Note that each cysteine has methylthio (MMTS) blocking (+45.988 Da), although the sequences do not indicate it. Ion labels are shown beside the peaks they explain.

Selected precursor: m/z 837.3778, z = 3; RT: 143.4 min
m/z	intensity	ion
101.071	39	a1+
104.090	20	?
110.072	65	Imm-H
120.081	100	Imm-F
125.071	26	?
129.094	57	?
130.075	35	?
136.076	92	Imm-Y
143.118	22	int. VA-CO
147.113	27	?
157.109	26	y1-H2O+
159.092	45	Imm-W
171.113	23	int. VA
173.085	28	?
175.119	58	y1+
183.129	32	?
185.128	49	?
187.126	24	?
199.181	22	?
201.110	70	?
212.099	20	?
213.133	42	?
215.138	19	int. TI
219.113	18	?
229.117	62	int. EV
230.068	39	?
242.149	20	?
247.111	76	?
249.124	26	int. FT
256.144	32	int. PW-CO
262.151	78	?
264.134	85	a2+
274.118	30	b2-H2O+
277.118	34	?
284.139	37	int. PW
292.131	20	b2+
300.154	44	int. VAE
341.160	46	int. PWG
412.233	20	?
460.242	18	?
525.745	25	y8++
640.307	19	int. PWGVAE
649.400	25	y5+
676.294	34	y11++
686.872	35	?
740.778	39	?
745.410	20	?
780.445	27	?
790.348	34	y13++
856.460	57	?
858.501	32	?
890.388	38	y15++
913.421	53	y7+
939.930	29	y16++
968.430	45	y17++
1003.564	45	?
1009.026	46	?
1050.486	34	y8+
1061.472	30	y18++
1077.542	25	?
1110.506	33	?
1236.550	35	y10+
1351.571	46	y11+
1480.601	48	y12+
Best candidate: QYPWGVAEVEN(deam)GEHCDFTILR
Confidence: 0.99
Mods: deamidation on N11
Elemental formula: C111H160N28O35S2
Monoisotopic mass: 2509.1042 Da
Bonds covered: 13 of 20
Order not fixed by the main ion series: Q1-Y2, A7-E8, G12-E13, C15-D16, F17-L20

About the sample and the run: Sample organism: Gallus gallus. Conditions of this sample: strain: specific-pathogen-free White Leghorn; material: spleen; time: 4 days post-infection. Digest: trypsin. The mass spectrometer was Q Exactive.